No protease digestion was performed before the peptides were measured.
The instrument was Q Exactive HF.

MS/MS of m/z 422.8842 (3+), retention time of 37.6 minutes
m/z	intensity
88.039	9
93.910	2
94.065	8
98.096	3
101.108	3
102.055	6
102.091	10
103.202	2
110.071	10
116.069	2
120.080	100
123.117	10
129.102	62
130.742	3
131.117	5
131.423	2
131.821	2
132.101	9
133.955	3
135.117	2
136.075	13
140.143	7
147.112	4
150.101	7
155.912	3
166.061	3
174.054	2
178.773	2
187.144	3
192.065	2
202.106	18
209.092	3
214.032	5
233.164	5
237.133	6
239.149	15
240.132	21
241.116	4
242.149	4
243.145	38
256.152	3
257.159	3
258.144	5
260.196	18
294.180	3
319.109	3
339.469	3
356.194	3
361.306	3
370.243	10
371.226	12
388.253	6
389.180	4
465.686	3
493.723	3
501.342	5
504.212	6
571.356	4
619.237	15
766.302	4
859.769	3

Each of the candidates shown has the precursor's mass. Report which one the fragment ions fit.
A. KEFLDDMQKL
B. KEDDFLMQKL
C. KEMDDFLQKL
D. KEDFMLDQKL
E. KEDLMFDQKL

C; KEMDDFLQKL.

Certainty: 99%
Fragment matches: 120.080 [imm. F], 240.132 [b2-H2O], 260.196 [y2], 619.237 [b5], 371.226 [y3-NH3], 370.243 [y3-H2O], 132.101 [y1], 88.039 [imm. D], 388.253 [y3], 504.212 [b4], 102.055 [imm. E], 258.144 [b2], 501.342 [y4], 389.180 [b3], 241.116 [b2-NH3], 766.302 [b6], 101.108 [a1]